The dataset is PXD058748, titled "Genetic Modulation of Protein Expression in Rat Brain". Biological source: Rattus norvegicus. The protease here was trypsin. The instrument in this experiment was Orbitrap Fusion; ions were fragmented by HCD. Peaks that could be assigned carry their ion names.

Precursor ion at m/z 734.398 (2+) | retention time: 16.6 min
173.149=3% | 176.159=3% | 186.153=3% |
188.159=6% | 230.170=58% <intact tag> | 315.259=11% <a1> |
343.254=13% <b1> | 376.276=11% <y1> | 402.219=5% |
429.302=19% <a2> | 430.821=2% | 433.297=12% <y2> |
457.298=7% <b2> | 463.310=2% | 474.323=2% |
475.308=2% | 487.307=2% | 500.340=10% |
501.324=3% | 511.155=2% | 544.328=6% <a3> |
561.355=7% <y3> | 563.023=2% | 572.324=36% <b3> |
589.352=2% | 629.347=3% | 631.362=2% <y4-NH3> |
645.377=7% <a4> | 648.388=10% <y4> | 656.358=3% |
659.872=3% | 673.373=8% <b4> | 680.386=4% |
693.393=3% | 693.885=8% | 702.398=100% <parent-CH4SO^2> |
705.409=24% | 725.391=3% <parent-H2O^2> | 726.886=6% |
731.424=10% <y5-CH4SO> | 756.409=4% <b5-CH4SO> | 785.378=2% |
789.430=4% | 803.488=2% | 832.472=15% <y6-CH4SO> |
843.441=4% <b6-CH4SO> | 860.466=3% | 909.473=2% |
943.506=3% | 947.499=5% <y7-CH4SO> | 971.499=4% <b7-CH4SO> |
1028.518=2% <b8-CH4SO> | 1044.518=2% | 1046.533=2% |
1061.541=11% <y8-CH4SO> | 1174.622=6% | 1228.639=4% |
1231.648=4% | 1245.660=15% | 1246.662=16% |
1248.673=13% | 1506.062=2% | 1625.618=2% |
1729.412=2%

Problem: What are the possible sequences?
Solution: [TMT6plex]-LNDTM[Oxidation]SQGK[TMT6plex], probability 99%

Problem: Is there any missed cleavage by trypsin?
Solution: No site was missed.